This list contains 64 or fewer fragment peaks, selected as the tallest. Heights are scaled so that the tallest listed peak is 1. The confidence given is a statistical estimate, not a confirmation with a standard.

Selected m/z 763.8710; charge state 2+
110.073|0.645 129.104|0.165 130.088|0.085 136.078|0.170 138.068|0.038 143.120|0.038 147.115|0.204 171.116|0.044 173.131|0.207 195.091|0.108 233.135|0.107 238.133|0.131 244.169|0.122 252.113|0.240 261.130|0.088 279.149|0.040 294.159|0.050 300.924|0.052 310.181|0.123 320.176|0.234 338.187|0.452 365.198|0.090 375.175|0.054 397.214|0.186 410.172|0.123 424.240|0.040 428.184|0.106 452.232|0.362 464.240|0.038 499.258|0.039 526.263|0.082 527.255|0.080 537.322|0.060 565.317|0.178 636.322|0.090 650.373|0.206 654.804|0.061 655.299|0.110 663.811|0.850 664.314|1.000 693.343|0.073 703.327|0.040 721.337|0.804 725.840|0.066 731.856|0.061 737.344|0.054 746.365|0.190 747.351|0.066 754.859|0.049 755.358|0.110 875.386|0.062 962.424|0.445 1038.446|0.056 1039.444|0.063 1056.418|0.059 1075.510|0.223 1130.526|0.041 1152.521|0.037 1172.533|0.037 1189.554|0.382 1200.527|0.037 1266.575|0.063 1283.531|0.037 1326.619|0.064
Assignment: SIHNISEGYESYK
Probability: 99%
Theoretical neutral mass: 1525.7049 Da
Backbone bonds with an ion: 9 of 12
Measured neutral mass: 1525.727 Da
Labelled peaks:
110.073|0.645(imm H) 129.104|0.165(y1-H2O) 130.088|0.085(y1-NH3) 136.078|0.170(imm Y) 138.068|0.038(?) 143.120|0.038(?) 147.115|0.204(y1) 171.116|0.044(?) 173.131|0.207(a2) 195.091|0.108(?) 233.135|0.107(?) 238.133|0.131(?) 244.169|0.122(?) 252.113|0.240(internal HN) 261.130|0.088(?) 279.149|0.040(?) 294.159|0.050(?) 300.924|0.052(?) 310.181|0.123(y2) 320.176|0.234(b3-H2O) 338.187|0.452(b3) 365.198|0.090(internal IHN) 375.175|0.054(?) 397.214|0.186(y3) 410.172|0.123(?) 424.240|0.040(?) 428.184|0.106(?) 452.232|0.362(b4) 464.240|0.038(?) 499.258|0.039(?) 526.263|0.082(y4) 527.255|0.080(?) 537.322|0.060(a5) 565.317|0.178(b5) 636.322|0.090(?) 650.373|0.206(?) 654.804|0.061(y11-H2O++) 655.299|0.110(y11-NH3++) 663.811|0.850(y11++) 664.314|1.000(y11++ M+1) 693.343|0.073(?) 703.327|0.040(?) 721.337|0.804(?) 725.840|0.066(?) 731.856|0.061(?) 737.344|0.054(?) 746.365|0.190(?) 747.351|0.066(?) 754.859|0.049(precursor-H2O++) 755.358|0.110(precursor-NH3++) 875.386|0.062(y7) 962.424|0.445(y8) 1038.446|0.056(?) 1039.444|0.063(?) 1056.418|0.059(?) 1075.510|0.223(y9) 1130.526|0.041(b10) 1152.521|0.037(?) 1172.533|0.037(y10-NH3) 1189.554|0.382(y10) 1200.527|0.037(b11-NH3) 1266.575|0.063(?) 1283.531|0.037(?) 1326.619|0.064(y11)

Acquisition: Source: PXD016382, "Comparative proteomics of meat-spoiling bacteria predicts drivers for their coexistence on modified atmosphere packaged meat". Recorded for this sample: material: bacterial cells; medium: meat simulation medium; time: exponential growth phase. Proteolysis was carried out with trypsin. Instrument and fragmentation method: Q Exactive HF-X, HCD.